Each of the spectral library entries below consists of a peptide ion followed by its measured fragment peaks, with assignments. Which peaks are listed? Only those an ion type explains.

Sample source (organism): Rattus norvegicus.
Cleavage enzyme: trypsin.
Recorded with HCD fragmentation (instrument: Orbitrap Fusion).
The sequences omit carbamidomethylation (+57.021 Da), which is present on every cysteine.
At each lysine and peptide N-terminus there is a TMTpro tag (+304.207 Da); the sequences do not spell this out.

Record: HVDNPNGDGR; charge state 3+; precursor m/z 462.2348
158.092 | 9 (y1-17) / 172.072 | 4 (internal NG) / 175.119 | 11 (y1) / 212.103 | 5 (internal NP) / 215.114 | 9 (y2-17) / 221.640 | 53 (b1^2) /
232.140 | 100 (y2) / 305.214 | 30 (whole tag) / 308.145 | 5 (y6^2) / 328.688 | 41 (b3^2) / 377.195 | 17 (b4-17^2) / 384.152 | 4 (internal PNGD) /
385.709 | 5 (b4^2) / 387.163 | 6 (y4-17) / 404.188 | 17 (y4) / 414.278 | 41 (a1) / 442.272 | 86 (b1) / 501.204 | 15 (y5-17) /
518.230 | 28 (y5) / 598.256 | 7 (y6-17) / 615.282 | 44 (y6) / 656.365 | 4 (b3) / 729.325 | 8 (y7) / 770.409 | 8 (b4) /
844.353 | 5 (y8)
Confidence in the match: 0.99